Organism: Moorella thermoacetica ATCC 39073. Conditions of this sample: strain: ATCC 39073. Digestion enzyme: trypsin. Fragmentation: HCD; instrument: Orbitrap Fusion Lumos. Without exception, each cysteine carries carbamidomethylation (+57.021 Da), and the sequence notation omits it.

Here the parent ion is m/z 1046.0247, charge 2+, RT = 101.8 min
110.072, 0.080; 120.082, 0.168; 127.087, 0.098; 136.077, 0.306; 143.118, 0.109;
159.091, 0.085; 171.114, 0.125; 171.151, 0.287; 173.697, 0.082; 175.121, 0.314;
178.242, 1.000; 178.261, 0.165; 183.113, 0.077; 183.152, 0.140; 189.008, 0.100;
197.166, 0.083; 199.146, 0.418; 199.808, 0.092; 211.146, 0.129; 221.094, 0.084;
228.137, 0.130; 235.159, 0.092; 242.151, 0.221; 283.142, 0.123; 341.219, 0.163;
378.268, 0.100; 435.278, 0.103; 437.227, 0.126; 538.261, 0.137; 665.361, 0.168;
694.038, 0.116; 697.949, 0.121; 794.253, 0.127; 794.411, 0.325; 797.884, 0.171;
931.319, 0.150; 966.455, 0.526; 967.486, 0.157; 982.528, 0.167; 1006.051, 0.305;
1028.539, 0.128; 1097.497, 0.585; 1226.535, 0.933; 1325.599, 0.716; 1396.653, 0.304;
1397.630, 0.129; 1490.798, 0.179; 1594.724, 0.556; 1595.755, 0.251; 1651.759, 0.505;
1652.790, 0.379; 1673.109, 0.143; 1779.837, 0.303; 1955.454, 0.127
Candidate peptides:
1) VVLGAGPTAVEMGDETELFR, probability 99%
Elemental formula: C91H147N23O31S | Mass error: -0.3 ppm | Backbone bonds with an ion: 13 of 19 | Species: Moorella thermoacetica | Observed mass: 2090.035 Da | Stretches of unproven order: G4-A5, P7-T8, G13-D14, T16-E17, L18-F19
Marked peaks: [(175.12, "y1 +R"), (435.28, "y3 +LF"), (665.36, "y5 +TE"), (794.41, "y6 +E"), (966.46, "y8 +GD"), (1097.50, "y9 +M"), (1226.54, "y10 +E"), (1325.60, "y11 +V"), (1396.65, "y12 +A"), (1594.72, "y14 +PT"), (797.88, "y14++"), (1651.76, "y15 +G"), (1779.84, "y17 +GA"), (199.15, "b2 +VV"), (171.15, "a2"), (143.12, "int. LG-CO"), (171.11, "int. LG"), (242.15, "int. LGA"), (283.14, "int. GAGP"), (341.22, "int. VLGA"), (120.08, "immonium F")]